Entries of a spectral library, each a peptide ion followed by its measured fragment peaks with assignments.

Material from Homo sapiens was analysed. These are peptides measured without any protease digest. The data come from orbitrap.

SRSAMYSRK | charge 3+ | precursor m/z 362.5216
84.082	30	imm(K-NH3)
86.097	19	?
87.045	10	?
104.053	50	imm(M)
110.072	10	?
129.103	29	y1-H2O
130.086	8	y1-NH3
136.076	62	imm(Y)
147.113	6	y1
175.119	5	?
201.124	13	?
215.139	6	?
227.114	7	b2-NH3
229.130	7	?
244.141	5	b2
262.152	14	?
318.161	13	?
326.166	6	?
331.173	10	b3
340.207	5	?
372.201	15	?
374.215	39	a4
390.246	52	y3
402.210	97	b4
412.730	5	?
421.736	6	?
425.215	34	?
445.253	6	?
461.715	5	b8-NH3^2
505.255	14	a5
533.251	44	b5
553.310	100	y4
684.349	11	y5
723.390	17	?
725.321	10	?
957.458	13	?
971.572	10	?
1067.543	11	?
1071.604	14	?
1086.552	26	?
Match confidence: 0.99

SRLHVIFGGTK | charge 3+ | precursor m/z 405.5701
84.082	32	imm(K-NH3)
86.097	84	imm(L/I)
110.072	8	imm(H)
120.081	25	imm(F)
129.103	28	y1-H2O
130.066	8	?
130.087	9	y1-NH3
132.081	16	?
132.102	20	?
136.076	27	?
147.113	8	y1
158.060	8	?
159.092	19	?
165.055	12	?
166.087	5	?
170.060	17	?
182.082	39	?
185.165	9	?
197.129	11	?
208.553	11	?
218.643	6	?
339.725	8	?
362.204	11	y4
392.736	12	?
440.276	8	?
466.287	35	a4
494.285	100	b4
509.273	48	y5
514.829	11	?
565.358	17	a5
593.353	53	b5
622.358	28	y6
706.435	8	b6
809.558	9	?
897.552	12	?
953.525	5	?
1084.619	16	?
1197.700	25	?
1199.654	12	?
1214.715	16	?
Match confidence: 0.99

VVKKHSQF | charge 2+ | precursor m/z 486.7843
70.066	10	?
72.081	28	imm(V)
83.666	5	?
83.677	6	?
83.684	4	?
84.081	15	imm(K-NH3)
86.097	6	?
110.072	11	imm(H)
120.081	4	imm(F)
129.102	39	?
130.736	4	?
130.744	5	?
130.751	3	?
130.761	4	?
136.076	4	?
152.057	10	?
166.086	3	y1
171.149	35	a2
186.124	3	?
199.144	11	b2
216.098	5	internal SQ
225.098	3	internal HS
226.154	3	?
277.118	3	y2-NH3
425.736	3	?
428.253	4	?
444.256	3	?
518.234	9	y4
574.381	4	b5-H2O
609.346	8	?
646.330	8	y5
774.425	59	y6
790.450	4	b7-NH3
807.482	11	b7
825.492	12	?
837.493	7	?
873.492	19	y7
954.572	27	?
955.558	6	?
972.562	100	precursor
Match confidence: 0.99

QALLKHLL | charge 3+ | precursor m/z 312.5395
72.081	6	?
83.682	8	?
83.696	12	?
84.045	12	imm(Q-NH3)
86.097	100	imm(L/I)
88.076	4	?
91.055	48	?
100.112	11	?
120.081	8	?
129.102	5	?
130.747	4	?
130.759	5	?
130.770	12	?
130.778	6	?
130.785	6	?
130.796	3	?
132.102	7	y1
149.023	28	?
155.081	9	?
157.133	6	?
219.135	7	?
231.124	8	?
277.142	3	?
294.207	4	?
295.176	3	b3-H2O
323.706	4	?
363.177	4	?
368.757	4	y6^2
379.753	4	?
382.245	8	y3
393.753	5	b7-H2O^2
492.329	4	y4-H2O
510.339	9	y4
523.084	4	?
587.331	4	?
623.423	19	y5
655.402	11	?
656.387	10	?
759.489	4	?
917.588	7	?
Match confidence: 0.85
Could also be: QAIIKHLL (prob. 0.05); QAILKHLL (prob. 0.05)

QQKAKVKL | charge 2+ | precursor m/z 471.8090
70.066	6	?
72.081	5	imm(V)
84.045	3	imm(Q-NH3)
84.081	11	imm(K-NH3)
86.097	13	imm(L/I)
100.113	3	?
110.072	5	?
120.081	4	?
129.102	42	?
130.745	3	?
132.102	4	y1
191.118	6	?
239.114	3	b2-H2O
260.197	8	y2
363.790	11	?
367.139	4	?
380.539	3	?
381.800	10	?
408.787	7	?
428.293	4	?
455.062	3	?
489.806	6	?
558.397	4	y5
647.397	3	?
666.394	7	b6-NH3
686.492	6	y6
724.417	7	?
793.504	31	b7-H2O
794.487	9	b7-NH3
811.514	15	b7
812.501	5	?
821.502	5	?
852.588	13	?
871.489	6	?
907.574	9	?
924.598	100	?
925.588	40	?
942.521	20	?
942.598	19	?
1070.712	3	?
Match confidence: 0.95